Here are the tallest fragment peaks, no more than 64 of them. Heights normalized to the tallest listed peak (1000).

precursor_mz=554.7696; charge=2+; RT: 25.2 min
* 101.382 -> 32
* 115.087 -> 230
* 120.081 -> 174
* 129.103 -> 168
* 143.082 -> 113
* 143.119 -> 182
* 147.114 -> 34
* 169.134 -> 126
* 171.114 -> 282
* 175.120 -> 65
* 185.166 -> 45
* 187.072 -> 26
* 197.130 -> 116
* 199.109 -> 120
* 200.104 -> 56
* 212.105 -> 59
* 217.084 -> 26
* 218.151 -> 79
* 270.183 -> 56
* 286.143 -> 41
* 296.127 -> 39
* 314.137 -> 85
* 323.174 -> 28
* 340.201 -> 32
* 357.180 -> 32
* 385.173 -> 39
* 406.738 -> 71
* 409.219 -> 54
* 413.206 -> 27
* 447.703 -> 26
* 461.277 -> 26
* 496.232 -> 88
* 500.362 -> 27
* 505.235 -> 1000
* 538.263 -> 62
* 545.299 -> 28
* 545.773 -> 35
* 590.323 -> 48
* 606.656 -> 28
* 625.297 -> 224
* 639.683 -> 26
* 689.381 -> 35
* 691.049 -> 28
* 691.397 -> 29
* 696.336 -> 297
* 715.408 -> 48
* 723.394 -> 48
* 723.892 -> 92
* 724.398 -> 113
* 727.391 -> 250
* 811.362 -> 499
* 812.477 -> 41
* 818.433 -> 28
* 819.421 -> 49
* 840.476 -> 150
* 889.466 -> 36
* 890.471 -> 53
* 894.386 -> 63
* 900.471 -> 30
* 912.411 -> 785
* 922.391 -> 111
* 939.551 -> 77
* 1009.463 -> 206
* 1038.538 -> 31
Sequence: VPTDASEFSR
Match confidence: 0.99
Elemental formula: C47H73N13O18
Monoisotopic mass: 1107.5197 Da
Precursor mass error: +4.5 ppm
Explained intensity: 62%
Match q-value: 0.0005
Neutral mass: 1107.525 Da
Cleavage: one end was not made by the enzyme
Stretches of unproven order: F8-S9
Ions assigned:
175.120,y1
409.219,y3
538.263,y4
625.297,y5
696.336,y6
811.362,y7
912.411,y8
1009.463,y9
505.235,y9++
197.130,b2
413.206,b4
447.703,y8-H2O++
496.232,y9-H2O++
169.134,a2
270.183,a3
171.114,internal-PT-CO
187.072,internal-DA
199.109,internal-PT
217.084,internal-TD
296.127,internal-PTD-H2O
314.137,internal-PTD
385.173,internal-PTDA
120.081,Imm-F

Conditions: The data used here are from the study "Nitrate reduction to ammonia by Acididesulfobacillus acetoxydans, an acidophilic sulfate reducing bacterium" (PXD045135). Species of origin: Acididesulfobacillus acetoxydans. Sample details: strain: DSM 29876; material: cells; medium: anoxic basal medium with glycerol and yeast extract; time: mid-exponential phase; treatment: sulfate as electron acceptor (20 mM sulfate). Enzymatic digestion was performed using trypsin. Acquired on Orbitrap Exploris 480 with HCD.